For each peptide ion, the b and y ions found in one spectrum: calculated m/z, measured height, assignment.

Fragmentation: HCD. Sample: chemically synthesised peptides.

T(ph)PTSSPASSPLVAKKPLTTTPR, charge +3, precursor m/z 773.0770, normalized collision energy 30
279.074|60 [b2]
457.277|70 [y8 2+]
521.324|30 [y9 2+]
556.843|50 [y10 2+]
711.446|80 [y13 2+]
754.962|50 [y14 2+]
785.452|769 [y7]
833.996|40 [y16 2+]
882.523|999 [y17 2+]
913.547|180 [y8]
926.039|270 [y18 2+]
969.555|360 [y19 2+]
1020.078|90 [y20 2+]
1041.641|70 [y9]
1068.605|50 [y21 2+]
1112.679|100 [y10]
1211.747|40 [y11]
1421.884|30 [y13]

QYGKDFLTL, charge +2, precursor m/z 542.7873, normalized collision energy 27
132.102|440 [y1]
233.150|999 [y2]
292.129|80 [b2]
346.234|30 [y3]
349.151|10 [b3]
426.716|20 [b7 2+]
477.246|140 [b4]
493.302|30 [y4]
592.273|20 [b5]
739.341|30 [b6]
793.445|370 [y7]
852.425|210 [b7]
953.473|100 [b8]
956.509|100 [y8]

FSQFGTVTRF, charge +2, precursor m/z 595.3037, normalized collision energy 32
166.086|150 [y1]
235.108|90 [b2]
322.187|40 [y2]
363.166|100 [b3]
423.235|160 [y3]
522.303|410 [y4]
623.351|170 [y5]
680.373|999 [y6]
827.441|869 [y7]
955.500|230 [y8]
1024.521|50 [b9]
1042.532|190 [y9]